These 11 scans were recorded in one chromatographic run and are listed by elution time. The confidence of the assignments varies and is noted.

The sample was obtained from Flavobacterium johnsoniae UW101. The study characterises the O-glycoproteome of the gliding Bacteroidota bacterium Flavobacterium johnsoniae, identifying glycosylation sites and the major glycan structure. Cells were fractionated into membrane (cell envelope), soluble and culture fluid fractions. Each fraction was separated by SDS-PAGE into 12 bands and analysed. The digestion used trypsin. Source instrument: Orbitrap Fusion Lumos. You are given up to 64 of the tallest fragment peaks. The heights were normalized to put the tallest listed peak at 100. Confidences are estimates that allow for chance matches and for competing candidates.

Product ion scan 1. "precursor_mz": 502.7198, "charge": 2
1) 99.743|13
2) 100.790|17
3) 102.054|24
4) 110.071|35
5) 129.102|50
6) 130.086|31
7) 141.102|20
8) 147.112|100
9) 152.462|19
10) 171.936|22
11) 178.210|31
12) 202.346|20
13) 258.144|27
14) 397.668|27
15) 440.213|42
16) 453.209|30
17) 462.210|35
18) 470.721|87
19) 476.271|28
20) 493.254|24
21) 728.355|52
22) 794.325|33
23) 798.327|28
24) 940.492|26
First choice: M(ox)EDHSLEK
Match probability: 0.90
Annotation:
1) 99.743|13 (n/a)
2) 100.790|17 (n/a)
3) 102.054|24 (Imm-E)
4) 110.071|35 (Imm-H)
5) 129.102|50 (y1-H2O)
6) 130.086|31 (y1-NH3)
7) 141.102|20 (n/a)
8) 147.112|100 (y1)
9) 152.462|19 (n/a)
10) 171.936|22 (n/a)
11) 178.210|31 (n/a)
12) 202.346|20 (n/a)
13) 258.144|27 (y2-H2O)
14) 397.668|27 (n/a)
15) 440.213|42 (n/a)
16) 453.209|30 (internal-DHSL)
17) 462.210|35 (n/a)
18) 470.721|87 (parent-CH4SO++)
19) 476.271|28 (y4)
20) 493.254|24 (n/a)
21) 728.355|52 (y6)
22) 794.325|33 (n/a)
23) 798.327|28 (n/a)
24) 940.492|26 (n/a)

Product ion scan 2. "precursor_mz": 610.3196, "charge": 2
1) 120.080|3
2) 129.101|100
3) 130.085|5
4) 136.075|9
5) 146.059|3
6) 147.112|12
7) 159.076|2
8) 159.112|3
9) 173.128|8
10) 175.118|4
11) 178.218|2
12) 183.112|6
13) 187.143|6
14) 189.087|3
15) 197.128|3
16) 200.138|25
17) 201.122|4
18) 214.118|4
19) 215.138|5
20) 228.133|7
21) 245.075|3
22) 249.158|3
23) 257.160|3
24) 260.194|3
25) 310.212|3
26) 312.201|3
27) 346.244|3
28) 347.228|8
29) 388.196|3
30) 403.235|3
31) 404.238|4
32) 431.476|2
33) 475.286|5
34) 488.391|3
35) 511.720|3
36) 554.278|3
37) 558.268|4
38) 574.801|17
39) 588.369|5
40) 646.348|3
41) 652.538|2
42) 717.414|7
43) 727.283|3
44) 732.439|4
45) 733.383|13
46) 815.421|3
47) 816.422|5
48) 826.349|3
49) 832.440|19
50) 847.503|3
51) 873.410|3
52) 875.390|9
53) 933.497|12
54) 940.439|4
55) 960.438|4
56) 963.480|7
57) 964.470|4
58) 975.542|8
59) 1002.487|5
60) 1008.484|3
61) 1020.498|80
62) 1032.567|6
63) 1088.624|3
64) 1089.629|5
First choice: AKGMDELQSLK
Match probability: 0.99
Annotation:
1) 120.080|3 (n/a)
2) 129.101|100 (y1-H2O)
3) 130.085|5 (y1-NH3)
4) 136.075|9 (n/a)
5) 146.059|3 (n/a)
6) 147.112|12 (y1)
7) 159.076|2 (n/a)
8) 159.112|3 (n/a)
9) 173.128|8 (internal-SL-CO)
10) 175.118|4 (n/a)
11) 178.218|2 (n/a)
12) 183.112|6 (b2-NH3)
13) 187.143|6 (n/a)
14) 189.087|3 (n/a)
15) 197.128|3 (n/a)
16) 200.138|25 (b2)
17) 201.122|4 (internal-SL)
18) 214.118|4 (n/a)
19) 215.138|5 (n/a)
20) 228.133|7 (n/a)
21) 245.075|3 (internal-DE)
22) 249.158|3 (n/a)
23) 257.160|3 (b3)
24) 260.194|3 (y2)
25) 310.212|3 (n/a)
26) 312.201|3 (n/a)
27) 346.244|3 (n/a)
28) 347.228|8 (y3)
29) 388.196|3 (b4)
30) 403.235|3 (n/a)
31) 404.238|4 (n/a)
32) 431.476|2 (n/a)
33) 475.286|5 (y4)
34) 488.391|3 (n/a)
35) 511.720|3 (n/a)
36) 554.278|3 (n/a)
37) 558.268|4 (n/a)
38) 574.801|17 (y10++)
39) 588.369|5 (y5)
40) 646.348|3 (n/a)
41) 652.538|2 (n/a)
42) 717.414|7 (y6)
43) 727.283|3 (n/a)
44) 732.439|4 (n/a)
45) 733.383|13 (n/a)
46) 815.421|3 (y7-NH3)
47) 816.422|5 (n/a)
48) 826.349|3 (n/a)
49) 832.440|19 (y7)
50) 847.503|3 (n/a)
51) 873.410|3 (b8)
52) 875.390|9 (n/a)
53) 933.497|12 (n/a)
54) 940.439|4 (n/a)
55) 960.438|4 (b9)
56) 963.480|7 (y8)
57) 964.470|4 (n/a)
58) 975.542|8 (n/a)
59) 1002.487|5 (y9-H2O)
60) 1008.484|3 (n/a)
61) 1020.498|80 (y9)
62) 1032.567|6 (n/a)
63) 1088.624|3 (n/a)
64) 1089.629|5 (n/a)

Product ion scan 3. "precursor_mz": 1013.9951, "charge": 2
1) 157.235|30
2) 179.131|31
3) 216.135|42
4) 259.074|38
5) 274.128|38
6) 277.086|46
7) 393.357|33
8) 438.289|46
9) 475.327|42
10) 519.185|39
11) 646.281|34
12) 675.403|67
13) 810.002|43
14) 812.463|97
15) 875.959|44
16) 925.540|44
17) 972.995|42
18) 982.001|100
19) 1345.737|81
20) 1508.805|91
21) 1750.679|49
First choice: M(ox)EGNAYYEKIHAELSKK
Match probability: 0.90
Annotation:
1) 157.235|30 (n/a)
2) 179.131|31 (n/a)
3) 216.135|42 (internal-SK)
4) 259.074|38 (b2-H2O)
5) 274.128|38 (n/a)
6) 277.086|46 (b2)
7) 393.357|33 (n/a)
8) 438.289|46 (n/a)
9) 475.327|42 (y4)
10) 519.185|39 (b5)
11) 646.281|34 (n/a)
12) 675.403|67 (y6)
13) 810.002|43 (n/a)
14) 812.463|97 (y7)
15) 875.959|44 (y15++)
16) 925.540|44 (y8)
17) 972.995|42 (n/a)
18) 982.001|100 (parent-CH4SO++)
19) 1345.737|81 (y11)
20) 1508.805|91 (y12)
21) 1750.679|49 (n/a)

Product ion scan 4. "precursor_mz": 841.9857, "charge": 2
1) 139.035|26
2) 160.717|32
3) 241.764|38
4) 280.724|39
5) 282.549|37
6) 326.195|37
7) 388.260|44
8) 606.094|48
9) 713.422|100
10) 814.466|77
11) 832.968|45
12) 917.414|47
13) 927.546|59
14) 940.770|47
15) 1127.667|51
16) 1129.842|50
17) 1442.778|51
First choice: LKNAETVLTPEVLQK
Match probability: 0.90
Annotation:
1) 139.035|26 (n/a)
2) 160.717|32 (n/a)
3) 241.764|38 (n/a)
4) 280.724|39 (n/a)
5) 282.549|37 (n/a)
6) 326.195|37 (n/a)
7) 388.260|44 (y3)
8) 606.094|48 (n/a)
9) 713.422|100 (y6)
10) 814.466|77 (y7)
11) 832.968|45 (parent-H2O++)
12) 917.414|47 (n/a)
13) 927.546|59 (y8)
14) 940.770|47 (n/a)
15) 1127.667|51 (y10)
16) 1129.842|50 (n/a)
17) 1442.778|51 (n/a)

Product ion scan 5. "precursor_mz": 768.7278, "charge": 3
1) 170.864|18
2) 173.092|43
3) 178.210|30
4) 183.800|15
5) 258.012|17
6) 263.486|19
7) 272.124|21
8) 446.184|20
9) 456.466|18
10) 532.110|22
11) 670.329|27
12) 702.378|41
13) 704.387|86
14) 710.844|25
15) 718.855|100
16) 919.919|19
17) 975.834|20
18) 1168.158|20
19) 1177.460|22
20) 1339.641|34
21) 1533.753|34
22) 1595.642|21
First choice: TAVGDITLPPPYATESKTNNSK
Match probability: 0.60
Annotation:
1) 170.864|18 (n/a)
2) 173.092|43 (b2)
3) 178.210|30 (n/a)
4) 183.800|15 (n/a)
5) 258.012|17 (n/a)
6) 263.486|19 (n/a)
7) 272.124|21 (internal-VGD)
8) 446.184|20 (n/a)
9) 456.466|18 (n/a)
10) 532.110|22 (n/a)
11) 670.329|27 (y12++)
12) 702.378|41 (n/a)
13) 704.387|86 (n/a)
14) 710.844|25 (n/a)
15) 718.855|100 (y13++)
16) 919.919|19 (n/a)
17) 975.834|20 (n/a)
18) 1168.158|20 (n/a)
19) 1177.460|22 (n/a)
20) 1339.641|34 (y12)
21) 1533.753|34 (y14)
22) 1595.642|21 (n/a)

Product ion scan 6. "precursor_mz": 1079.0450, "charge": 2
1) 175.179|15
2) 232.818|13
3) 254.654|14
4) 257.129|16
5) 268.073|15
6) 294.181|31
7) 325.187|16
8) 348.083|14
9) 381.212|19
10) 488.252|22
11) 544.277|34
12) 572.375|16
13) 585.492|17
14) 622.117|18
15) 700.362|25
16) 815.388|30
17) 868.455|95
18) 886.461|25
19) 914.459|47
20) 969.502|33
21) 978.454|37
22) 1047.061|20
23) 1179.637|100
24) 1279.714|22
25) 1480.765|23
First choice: KM(ox)AQTTSDVPITPAGVYSFK
Match probability: 0.90
Annotation:
1) 175.179|15 (n/a)
2) 232.818|13 (n/a)
3) 254.654|14 (n/a)
4) 257.129|16 (n/a)
5) 268.073|15 (n/a)
6) 294.181|31 (y2)
7) 325.187|16 (internal-PAGV)
8) 348.083|14 (n/a)
9) 381.212|19 (y3)
10) 488.252|22 (internal-PAGVY)
11) 544.277|34 (y4)
12) 572.375|16 (n/a)
13) 585.492|17 (n/a)
14) 622.117|18 (n/a)
15) 700.362|25 (y6)
16) 815.388|30 (b8-CH4SO)
17) 868.455|95 (y8)
18) 886.461|25 (n/a)
19) 914.459|47 (b9-CH4SO)
20) 969.502|33 (y9)
21) 978.454|37 (b9)
22) 1047.061|20 (n/a)
23) 1179.637|100 (y11)
24) 1279.714|22 (n/a)
25) 1480.765|23 (y14)

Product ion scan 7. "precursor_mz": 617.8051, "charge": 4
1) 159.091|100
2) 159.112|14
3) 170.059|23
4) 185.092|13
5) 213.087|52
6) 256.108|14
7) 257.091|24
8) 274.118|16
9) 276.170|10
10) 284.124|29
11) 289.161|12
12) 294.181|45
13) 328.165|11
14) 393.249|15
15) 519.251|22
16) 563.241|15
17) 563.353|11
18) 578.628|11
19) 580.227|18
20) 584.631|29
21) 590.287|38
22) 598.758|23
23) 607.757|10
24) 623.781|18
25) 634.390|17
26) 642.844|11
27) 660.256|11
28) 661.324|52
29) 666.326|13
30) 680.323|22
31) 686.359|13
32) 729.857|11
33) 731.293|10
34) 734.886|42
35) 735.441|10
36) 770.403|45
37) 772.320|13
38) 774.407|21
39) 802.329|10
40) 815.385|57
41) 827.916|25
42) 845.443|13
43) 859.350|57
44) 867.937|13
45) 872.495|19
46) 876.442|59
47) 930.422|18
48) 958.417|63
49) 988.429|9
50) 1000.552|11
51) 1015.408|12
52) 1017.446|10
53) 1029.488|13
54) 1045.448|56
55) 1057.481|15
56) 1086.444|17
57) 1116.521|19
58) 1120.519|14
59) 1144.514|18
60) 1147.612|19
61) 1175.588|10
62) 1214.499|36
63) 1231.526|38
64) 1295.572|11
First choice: M(ox)SHAHPTFAEAVKEAALAATENR
Match probability: 0.90
Annotation:
1) 159.091|100 (n/a)
2) 159.112|14 (n/a)
3) 170.059|23 (n/a)
4) 185.092|13 (n/a)
5) 213.087|52 (n/a)
6) 256.108|14 (n/a)
7) 257.091|24 (n/a)
8) 274.118|16 (n/a)
9) 276.170|10 (n/a)
10) 284.124|29 (n/a)
11) 289.161|12 (y2)
12) 294.181|45 (n/a)
13) 328.165|11 (n/a)
14) 393.249|15 (n/a)
15) 519.251|22 (y4)
16) 563.241|15 (b10++)
17) 563.353|11 (n/a)
18) 578.628|11 (n/a)
19) 580.227|18 (b5)
20) 584.631|29 (n/a)
21) 590.287|38 (y5)
22) 598.758|23 (b11++)
23) 607.757|10 (n/a)
24) 623.781|18 (n/a)
25) 634.390|17 (n/a)
26) 642.844|11 (n/a)
27) 660.256|11 (n/a)
28) 661.324|52 (y6)
29) 666.326|13 (n/a)
30) 680.323|22 (n/a)
31) 686.359|13 (n/a)
32) 729.857|11 (n/a)
33) 731.293|10 (n/a)
34) 734.886|42 (n/a)
35) 735.441|10 (n/a)
36) 770.403|45 (n/a)
37) 772.320|13 (n/a)
38) 774.407|21 (y7)
39) 802.329|10 (n/a)
40) 815.385|57 (n/a)
41) 827.916|25 (n/a)
42) 845.443|13 (y8)
43) 859.350|57 (n/a)
44) 867.937|13 (n/a)
45) 872.495|19 (n/a)
46) 876.442|59 (n/a)
47) 930.422|18 (n/a)
48) 958.417|63 (n/a)
49) 988.429|9 (n/a)
50) 1000.552|11 (n/a)
51) 1015.408|12 (n/a)
52) 1017.446|10 (n/a)
53) 1029.488|13 (n/a)
54) 1045.448|56 (n/a)
55) 1057.481|15 (n/a)
56) 1086.444|17 (n/a)
57) 1116.521|19 (n/a)
58) 1120.519|14 (n/a)
59) 1144.514|18 (n/a)
60) 1147.612|19 (n/a)
61) 1175.588|10 (n/a)
62) 1214.499|36 (n/a)
63) 1231.526|38 (n/a)
64) 1295.572|11 (b12)
Likely also present: WSVSGDREDAAGVPDAPSHFQHTAGLVFK (5+), giving b2 274.118, y2 294.181, y3 393.249, y5 563.353, y6 634.390, y7 735.441, y8 872.495, y9 1000.552, b12 1231.526

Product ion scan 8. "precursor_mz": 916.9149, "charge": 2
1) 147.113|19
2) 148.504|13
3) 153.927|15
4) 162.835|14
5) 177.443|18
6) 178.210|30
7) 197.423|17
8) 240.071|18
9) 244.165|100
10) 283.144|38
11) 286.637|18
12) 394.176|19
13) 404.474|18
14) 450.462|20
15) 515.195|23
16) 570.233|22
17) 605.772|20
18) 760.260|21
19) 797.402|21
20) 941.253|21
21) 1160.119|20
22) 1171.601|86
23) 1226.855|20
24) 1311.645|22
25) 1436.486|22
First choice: FYM(ox)GM(ox)PIETQIDMPK
Match probability: 0.90
Annotation:
1) 147.113|19 (y1)
2) 148.504|13 (n/a)
3) 153.927|15 (n/a)
4) 162.835|14 (n/a)
5) 177.443|18 (n/a)
6) 178.210|30 (n/a)
7) 197.423|17 (n/a)
8) 240.071|18 (n/a)
9) 244.165|100 (y2)
10) 283.144|38 (a2)
11) 286.637|18 (n/a)
12) 394.176|19 (b3-CH4SO)
13) 404.474|18 (n/a)
14) 450.462|20 (n/a)
15) 515.195|23 (b4)
16) 570.233|22 (n/a)
17) 605.772|20 (n/a)
18) 760.260|21 (n/a)
19) 797.402|21 (n/a)
20) 941.253|21 (n/a)
21) 1160.119|20 (n/a)
22) 1171.601|86 (y10)
23) 1226.855|20 (n/a)
24) 1311.645|22 (n/a)
25) 1436.486|22 (n/a)

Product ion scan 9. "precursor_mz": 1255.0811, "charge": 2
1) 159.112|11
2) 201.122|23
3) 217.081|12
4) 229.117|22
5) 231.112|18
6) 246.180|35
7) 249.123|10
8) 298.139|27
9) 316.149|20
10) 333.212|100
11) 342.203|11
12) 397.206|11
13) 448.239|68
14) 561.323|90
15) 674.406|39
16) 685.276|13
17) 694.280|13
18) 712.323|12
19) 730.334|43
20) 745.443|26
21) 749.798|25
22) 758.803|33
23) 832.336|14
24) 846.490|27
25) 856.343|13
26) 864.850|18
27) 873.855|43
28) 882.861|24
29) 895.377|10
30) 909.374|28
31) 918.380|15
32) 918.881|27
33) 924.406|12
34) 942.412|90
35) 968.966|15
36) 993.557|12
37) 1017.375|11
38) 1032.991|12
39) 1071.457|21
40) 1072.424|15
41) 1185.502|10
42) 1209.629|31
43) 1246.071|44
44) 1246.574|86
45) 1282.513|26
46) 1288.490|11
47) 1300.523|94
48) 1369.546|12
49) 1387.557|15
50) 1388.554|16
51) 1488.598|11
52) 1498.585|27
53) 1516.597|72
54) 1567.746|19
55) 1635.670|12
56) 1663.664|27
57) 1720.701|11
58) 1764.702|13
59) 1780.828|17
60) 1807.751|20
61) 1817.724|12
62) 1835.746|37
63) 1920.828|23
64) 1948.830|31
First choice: EVSEERPDENDSEFTAILDSVK
Match probability: 0.99
Annotation:
1) 159.112|11 (n/a)
2) 201.122|23 (a2)
3) 217.081|12 (internal-SE)
4) 229.117|22 (b2)
5) 231.112|18 (internal-FT-H2O)
6) 246.180|35 (y2)
7) 249.123|10 (internal-FT)
8) 298.139|27 (b3-H2O)
9) 316.149|20 (b3)
10) 333.212|100 (y3)
11) 342.203|11 (internal-ILD)
12) 397.206|11 (n/a)
13) 448.239|68 (y4)
14) 561.323|90 (y5)
15) 674.406|39 (y6)
16) 685.276|13 (b12-H2O++)
17) 694.280|13 (b12++)
18) 712.323|12 (b6-H2O)
19) 730.334|43 (b6)
20) 745.443|26 (y7)
21) 749.798|25 (b13-H2O++)
22) 758.803|33 (b13++)
23) 832.336|14 (b14++)
24) 846.490|27 (y8)
25) 856.343|13 (n/a)
26) 864.850|18 (n/a)
27) 873.855|43 (b15-H2O++)
28) 882.861|24 (b15++)
29) 895.377|10 (n/a)
30) 909.374|28 (b16-H2O++)
31) 918.380|15 (b16++)
32) 918.881|27 (b16++ isotope)
33) 924.406|12 (b8-H2O)
34) 942.412|90 (b8)
35) 968.966|15 (n/a)
36) 993.557|12 (y9)
37) 1017.375|11 (n/a)
38) 1032.991|12 (y18++)
39) 1071.457|21 (b9)
40) 1072.424|15 (n/a)
41) 1185.502|10 (b10)
42) 1209.629|31 (y11)
43) 1246.071|44 (parent-H2O++)
44) 1246.574|86 (parent-NH3++)
45) 1282.513|26 (b11-H2O)
46) 1288.490|11 (n/a)
47) 1300.523|94 (b11)
48) 1369.546|12 (b12-H2O)
49) 1387.557|15 (b12)
50) 1388.554|16 (b12 isotope)
51) 1488.598|11 (a13)
52) 1498.585|27 (b13-H2O)
53) 1516.597|72 (b13)
54) 1567.746|19 (y14)
55) 1635.670|12 (a14)
56) 1663.664|27 (b14)
57) 1720.701|11 (n/a)
58) 1764.702|13 (b15)
59) 1780.828|17 (n/a)
60) 1807.751|20 (a16)
61) 1817.724|12 (b16-H2O)
62) 1835.746|37 (b16)
63) 1920.828|23 (a17)
64) 1948.830|31 (b17)

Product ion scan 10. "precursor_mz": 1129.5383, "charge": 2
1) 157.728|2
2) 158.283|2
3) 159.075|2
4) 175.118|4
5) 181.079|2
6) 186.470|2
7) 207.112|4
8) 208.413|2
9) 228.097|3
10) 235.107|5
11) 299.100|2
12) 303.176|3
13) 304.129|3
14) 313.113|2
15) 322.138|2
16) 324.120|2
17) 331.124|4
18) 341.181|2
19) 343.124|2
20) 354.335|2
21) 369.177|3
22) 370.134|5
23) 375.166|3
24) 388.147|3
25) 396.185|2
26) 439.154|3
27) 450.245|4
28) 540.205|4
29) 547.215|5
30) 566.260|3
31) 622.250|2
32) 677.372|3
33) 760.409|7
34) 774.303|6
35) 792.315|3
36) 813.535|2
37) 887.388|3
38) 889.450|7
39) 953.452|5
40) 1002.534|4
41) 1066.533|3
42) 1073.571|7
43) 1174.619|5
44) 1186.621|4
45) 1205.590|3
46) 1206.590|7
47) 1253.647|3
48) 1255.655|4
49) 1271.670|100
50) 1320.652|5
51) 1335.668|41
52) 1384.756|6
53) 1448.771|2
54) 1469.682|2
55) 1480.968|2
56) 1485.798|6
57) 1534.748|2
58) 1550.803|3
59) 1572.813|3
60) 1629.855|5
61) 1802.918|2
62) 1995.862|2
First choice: YASAGDGSTIPTAIEM(ox)QVFQR
Match probability: 0.99
Annotation:
1) 157.728|2 (n/a)
2) 158.283|2 (n/a)
3) 159.075|2 (n/a)
4) 175.118|4 (y1)
5) 181.079|2 (n/a)
6) 186.470|2 (n/a)
7) 207.112|4 (a2)
8) 208.413|2 (n/a)
9) 228.097|3 (n/a)
10) 235.107|5 (b2)
11) 299.100|2 (n/a)
12) 303.176|3 (y2)
13) 304.129|3 (b3-H2O)
14) 313.113|2 (n/a)
15) 322.138|2 (b3)
16) 324.120|2 (n/a)
17) 331.124|4 (internal-SAGD)
18) 341.181|2 (n/a)
19) 343.124|2 (n/a)
20) 354.335|2 (n/a)
21) 369.177|3 (n/a)
22) 370.134|5 (n/a)
23) 375.166|3 (b4-H2O)
24) 388.147|3 (n/a)
25) 396.185|2 (n/a)
26) 439.154|3 (n/a)
27) 450.245|4 (y3)
28) 540.205|4 (n/a)
29) 547.215|5 (b6-H2O)
30) 566.260|3 (n/a)
31) 622.250|2 (b7)
32) 677.372|3 (y5)
33) 760.409|7 (y6-CH4SO)
34) 774.303|6 (n/a)
35) 792.315|3 (b9-H2O)
36) 813.535|2 (n/a)
37) 887.388|3 (n/a)
38) 889.450|7 (y7-CH4SO)
39) 953.452|5 (y7)
40) 1002.534|4 (y8-CH4SO)
41) 1066.533|3 (y8)
42) 1073.571|7 (y9-CH4SO)
43) 1174.619|5 (y10-CH4SO)
44) 1186.621|4 (n/a)
45) 1205.590|3 (n/a)
46) 1206.590|7 (n/a)
47) 1253.647|3 (n/a)
48) 1255.655|4 (n/a)
49) 1271.670|100 (y11-CH4SO)
50) 1320.652|5 (n/a)
51) 1335.668|41 (y11)
52) 1384.756|6 (y12-CH4SO)
53) 1448.771|2 (n/a)
54) 1469.682|2 (n/a)
55) 1480.968|2 (n/a)
56) 1485.798|6 (y13-CH4SO)
57) 1534.748|2 (n/a)
58) 1550.803|3 (n/a)
59) 1572.813|3 (n/a)
60) 1629.855|5 (y15-CH4SO)
61) 1802.918|2 (n/a)
62) 1995.862|2 (n/a)

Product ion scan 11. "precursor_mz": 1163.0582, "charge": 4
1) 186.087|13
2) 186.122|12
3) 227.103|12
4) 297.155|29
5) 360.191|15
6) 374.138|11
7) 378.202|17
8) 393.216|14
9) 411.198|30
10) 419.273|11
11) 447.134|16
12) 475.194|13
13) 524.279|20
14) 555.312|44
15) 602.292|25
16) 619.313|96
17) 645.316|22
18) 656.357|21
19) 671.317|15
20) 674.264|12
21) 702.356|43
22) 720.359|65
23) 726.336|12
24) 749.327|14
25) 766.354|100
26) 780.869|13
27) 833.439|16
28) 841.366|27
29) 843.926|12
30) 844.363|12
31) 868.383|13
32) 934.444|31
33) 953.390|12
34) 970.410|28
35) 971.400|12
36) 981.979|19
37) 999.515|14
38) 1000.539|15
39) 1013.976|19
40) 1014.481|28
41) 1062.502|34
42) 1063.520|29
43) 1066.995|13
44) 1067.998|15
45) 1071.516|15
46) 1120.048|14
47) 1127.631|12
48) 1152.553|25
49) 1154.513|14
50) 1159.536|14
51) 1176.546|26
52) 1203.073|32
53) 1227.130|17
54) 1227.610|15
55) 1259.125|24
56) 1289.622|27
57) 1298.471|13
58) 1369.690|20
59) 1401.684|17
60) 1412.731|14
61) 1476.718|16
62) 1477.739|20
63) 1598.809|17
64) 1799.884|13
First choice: KYNNVM(ox)PAQNLSDDEIANVLTYIYNSWGNNKTEITPEM(ox)VK
Match probability: 0.90
Annotation:
1) 186.087|13 (internal-AN)
2) 186.122|12 (n/a)
3) 227.103|12 (internal-PE)
4) 297.155|29 (internal-PAQ)
5) 360.191|15 (internal-LTY-H2O)
6) 374.138|11 (internal-PEM(ox))
7) 378.202|17 (internal-LTY)
8) 393.216|14 (y3)
9) 411.198|30 (internal-PAQN)
10) 419.273|11 (n/a)
11) 447.134|16 (internal-SDDE)
12) 475.194|13 (internal-NNVM(ox))
13) 524.279|20 (internal-PAQNL)
14) 555.312|44 (y5-CH4SO)
15) 602.292|25 (b5-NH3)
16) 619.313|96 (b5)
17) 645.316|22 (b11++)
18) 656.357|21 (y6-CH4SO)
19) 671.317|15 (n/a)
20) 674.264|12 (n/a)
21) 702.356|43 (y6-H2O)
22) 720.359|65 (y6)
23) 726.336|12 (n/a)
24) 749.327|14 (b6-NH3)
25) 766.354|100 (b6)
26) 780.869|13 (n/a)
27) 833.439|16 (y7)
28) 841.366|27 (n/a)
29) 843.926|12 (n/a)
30) 844.363|12 (n/a)
31) 868.383|13 (b15++)
32) 934.444|31 (b8)
33) 953.390|12 (n/a)
34) 970.410|28 (n/a)
35) 971.400|12 (n/a)
36) 981.979|19 (y17-CH4SO++)
37) 999.515|14 (n/a)
38) 1000.539|15 (n/a)
39) 1013.976|19 (y17++)
40) 1014.481|28 (y17++ isotope)
41) 1062.502|34 (b9)
42) 1063.520|29 (y9)
43) 1066.995|13 (b19++)
44) 1067.998|15 (n/a)
45) 1071.516|15 (n/a)
46) 1120.048|14 (n/a)
47) 1127.631|12 (y10-CH4SO)
48) 1152.553|25 (n/a)
49) 1154.513|14 (n/a)
50) 1159.536|14 (n/a)
51) 1176.546|26 (b10)
52) 1203.073|32 (n/a)
53) 1227.130|17 (n/a)
54) 1227.610|15 (n/a)
55) 1259.125|24 (y21++)
56) 1289.622|27 (b11)
57) 1298.471|13 (n/a)
58) 1369.690|20 (n/a)
59) 1401.684|17 (y12-H2O)
60) 1412.731|14 (y13-CH4SO)
61) 1476.718|16 (y13)
62) 1477.739|20 (n/a)
63) 1598.809|17 (y14-CH4SO)
64) 1799.884|13 (y16-CH4SO)